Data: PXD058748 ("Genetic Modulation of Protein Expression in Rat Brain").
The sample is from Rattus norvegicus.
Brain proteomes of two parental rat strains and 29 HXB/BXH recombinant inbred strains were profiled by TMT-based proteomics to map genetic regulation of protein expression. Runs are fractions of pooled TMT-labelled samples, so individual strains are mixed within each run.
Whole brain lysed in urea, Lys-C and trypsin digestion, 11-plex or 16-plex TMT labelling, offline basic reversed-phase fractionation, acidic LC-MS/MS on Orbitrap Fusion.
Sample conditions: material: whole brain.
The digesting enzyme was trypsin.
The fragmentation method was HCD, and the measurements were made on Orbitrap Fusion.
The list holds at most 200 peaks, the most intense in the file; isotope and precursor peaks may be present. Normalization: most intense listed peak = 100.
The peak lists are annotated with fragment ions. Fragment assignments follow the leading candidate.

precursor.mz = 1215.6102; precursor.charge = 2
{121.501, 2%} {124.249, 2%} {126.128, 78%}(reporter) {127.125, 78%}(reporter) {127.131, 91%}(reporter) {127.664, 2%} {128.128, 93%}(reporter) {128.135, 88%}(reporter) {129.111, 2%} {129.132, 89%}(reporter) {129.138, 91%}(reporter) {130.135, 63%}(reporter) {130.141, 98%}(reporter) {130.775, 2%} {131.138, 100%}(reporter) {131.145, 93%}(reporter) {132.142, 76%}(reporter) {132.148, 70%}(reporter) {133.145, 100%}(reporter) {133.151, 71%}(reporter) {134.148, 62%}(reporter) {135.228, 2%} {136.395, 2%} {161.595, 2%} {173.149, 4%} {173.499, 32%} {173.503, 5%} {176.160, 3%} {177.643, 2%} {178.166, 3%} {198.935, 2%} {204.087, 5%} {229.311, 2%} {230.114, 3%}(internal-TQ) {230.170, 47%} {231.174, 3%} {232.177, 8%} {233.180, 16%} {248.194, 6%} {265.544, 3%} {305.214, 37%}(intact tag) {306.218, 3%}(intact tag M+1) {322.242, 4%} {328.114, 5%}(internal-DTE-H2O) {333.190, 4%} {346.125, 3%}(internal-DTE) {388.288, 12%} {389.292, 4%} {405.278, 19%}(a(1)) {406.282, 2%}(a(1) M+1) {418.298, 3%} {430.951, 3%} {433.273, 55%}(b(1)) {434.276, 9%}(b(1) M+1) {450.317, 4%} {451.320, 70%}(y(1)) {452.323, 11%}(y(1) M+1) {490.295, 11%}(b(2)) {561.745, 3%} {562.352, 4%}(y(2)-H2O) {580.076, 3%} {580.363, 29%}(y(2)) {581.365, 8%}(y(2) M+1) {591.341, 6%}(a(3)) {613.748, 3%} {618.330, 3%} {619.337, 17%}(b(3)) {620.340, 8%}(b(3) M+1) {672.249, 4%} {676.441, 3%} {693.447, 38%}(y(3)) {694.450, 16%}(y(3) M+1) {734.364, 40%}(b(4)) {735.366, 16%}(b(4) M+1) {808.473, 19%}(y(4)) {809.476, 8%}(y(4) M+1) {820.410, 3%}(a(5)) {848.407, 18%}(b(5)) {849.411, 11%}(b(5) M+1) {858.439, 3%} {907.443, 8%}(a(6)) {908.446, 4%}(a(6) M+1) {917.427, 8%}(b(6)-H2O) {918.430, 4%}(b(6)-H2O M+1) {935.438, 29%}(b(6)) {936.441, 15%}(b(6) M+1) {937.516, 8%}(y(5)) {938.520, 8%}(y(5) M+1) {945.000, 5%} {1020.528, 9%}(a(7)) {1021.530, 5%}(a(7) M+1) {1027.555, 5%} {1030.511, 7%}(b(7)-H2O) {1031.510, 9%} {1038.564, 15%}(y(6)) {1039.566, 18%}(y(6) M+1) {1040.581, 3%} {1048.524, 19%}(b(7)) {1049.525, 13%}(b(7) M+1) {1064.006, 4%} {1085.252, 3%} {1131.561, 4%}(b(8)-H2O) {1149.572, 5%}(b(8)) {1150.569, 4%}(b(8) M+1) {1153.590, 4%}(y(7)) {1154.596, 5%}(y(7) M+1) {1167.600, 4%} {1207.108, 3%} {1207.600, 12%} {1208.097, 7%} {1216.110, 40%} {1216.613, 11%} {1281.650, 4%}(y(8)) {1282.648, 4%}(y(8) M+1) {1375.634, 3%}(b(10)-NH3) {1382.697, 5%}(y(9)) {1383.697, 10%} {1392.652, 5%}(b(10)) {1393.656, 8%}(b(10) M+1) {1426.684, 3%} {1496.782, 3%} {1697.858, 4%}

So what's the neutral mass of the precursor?
The expression (m/z − 1.00728) × 2 evaluates to 2429.206 Da.

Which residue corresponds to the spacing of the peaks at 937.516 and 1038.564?
Observed 101.048, residue mass 101.048, matched to threonine (T).

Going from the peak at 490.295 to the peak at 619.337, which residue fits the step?
Gap of 129.042 observed, consistent with residue mass 129.043 for glutamate (E).

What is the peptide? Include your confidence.
(+304.21)-QGEDNSITQDTEDLEK(+304.21)
Confidence in the match: 99%
Could also be: none close

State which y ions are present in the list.
y1, y2, y3, y4, y5, y6, y7, y8 and y9.

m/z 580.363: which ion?
The identity of the m/z 580.363 peak is y(2): the last 2 residues (EK), charge 1+.

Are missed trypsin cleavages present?
Count: 0.

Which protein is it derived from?
Protein LYRIC (Mtdh, Q9Z1W6), residues 451 to 466.